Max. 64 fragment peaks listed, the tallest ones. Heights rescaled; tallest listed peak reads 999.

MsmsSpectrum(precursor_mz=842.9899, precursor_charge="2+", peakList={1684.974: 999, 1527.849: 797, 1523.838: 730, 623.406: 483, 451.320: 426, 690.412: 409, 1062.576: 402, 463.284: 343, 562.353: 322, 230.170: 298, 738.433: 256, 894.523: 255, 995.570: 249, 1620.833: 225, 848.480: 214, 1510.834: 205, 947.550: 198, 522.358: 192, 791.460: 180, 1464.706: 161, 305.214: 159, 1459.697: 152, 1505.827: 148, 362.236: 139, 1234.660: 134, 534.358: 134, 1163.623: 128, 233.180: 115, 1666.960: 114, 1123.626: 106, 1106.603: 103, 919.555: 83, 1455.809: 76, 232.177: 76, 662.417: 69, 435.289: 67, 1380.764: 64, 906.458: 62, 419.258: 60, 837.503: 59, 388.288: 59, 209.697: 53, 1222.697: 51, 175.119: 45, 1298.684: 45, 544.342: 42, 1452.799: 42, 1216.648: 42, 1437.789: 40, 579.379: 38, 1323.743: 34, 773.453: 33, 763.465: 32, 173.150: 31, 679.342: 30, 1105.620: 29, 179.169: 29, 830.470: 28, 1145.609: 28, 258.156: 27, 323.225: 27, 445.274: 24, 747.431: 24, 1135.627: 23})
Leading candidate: (tmtpro)-GTVQTGVDTAK(tmtpro), probability 99%
Mods: a TMTpro tag on the N-terminus and a TMTpro tag on K11
Elemental formula: C60[13C]14H127N15[15N]4O24
Monoisotopic mass: 1683.9652 Da
Explained intensity: 64%
Bonds covered: 10 of 10
Protein match: Perilipin-4 (PLIN4, Q96Q06)
Residues: 944-954
Species: Homo sapiens
Observed mass: 1683.965 Da
Residues the ladder does not order: none
Labelled peaks: [(305.214, "intact tag"), (362.236, "b1"), (419.258, "y5++"), (435.289, "a2"), (445.274, "b2-H2O"), (451.320, "y1"), (463.284, "b2"), (522.358, "y2"), (534.358, "a3"), (544.342, "b3-H2O"), (562.353, "b3"), (623.406, "y3"), (662.417, "a4"), (690.412, "b4"), (738.433, "y4"), (763.465, "a5"), (773.453, "b5-H2O"), (791.460, "b5"), (830.470, "b6-H2O"), (837.503, "y5"), (848.480, "b6"), (894.523, "y6"), (919.555, "a7"), (947.550, "b7"), (995.570, "y7"), (1062.576, "b8"), (1105.620, "y8-H2O"), (1106.603, "y8-NH3"), (1123.626, "y8"), (1135.627, "a9"), (1145.609, "b9-H2O"), (1163.623, "b9"), (1216.648, "b10-H2O"), (1222.697, "y9"), (1234.660, "b10"), (1323.743, "y10"), (1684.974, "p")]

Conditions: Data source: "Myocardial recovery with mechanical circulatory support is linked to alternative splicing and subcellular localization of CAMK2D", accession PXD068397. Species of origin: Homo sapiens. Cleaved with trypsin. The data come from Q Exactive HF-X. Charge deconvolution was applied to those fragments whose charge was readable.